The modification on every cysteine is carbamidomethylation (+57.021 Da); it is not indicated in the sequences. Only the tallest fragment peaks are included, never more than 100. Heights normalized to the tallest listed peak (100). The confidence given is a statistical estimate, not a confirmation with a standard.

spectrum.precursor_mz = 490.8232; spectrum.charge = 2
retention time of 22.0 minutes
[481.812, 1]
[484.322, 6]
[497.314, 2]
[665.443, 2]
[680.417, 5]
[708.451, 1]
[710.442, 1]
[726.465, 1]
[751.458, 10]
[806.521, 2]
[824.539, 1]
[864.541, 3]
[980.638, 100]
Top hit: VLAGRPVLR
Assignment confidence: very likely, 90%
Mods: none
Formula: C44H81N15O10
Precursor error: +2.8 ppm
Share of listed intensity explained: 95%
Bond coverage: 2 of 8
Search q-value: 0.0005
Protein: Bifunctional enzyme IspD/IspF (ispDF, B8GW85)
Species: Caulobacter vibrioides
Neutral mass: 979.632 Da
Order taken from the database: V1-R5, P6-L8
Peak identities:
- 484.322: y4
- 497.314: b5
- 806.521: b8
- 680.417: y6-NH3
- 751.458: y7-NH3
- 864.541: y8-NH3
- 481.812: prec-H2O²⁺
- 980.638: prec

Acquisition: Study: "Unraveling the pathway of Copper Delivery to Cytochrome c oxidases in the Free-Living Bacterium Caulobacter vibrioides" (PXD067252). The sample material stems from Caulobacter vibrioides NA1000. Experimental condition: strain: NA1000; material: whole cells. The digestion used trypsin. The measurements were made on timsTOF Pro.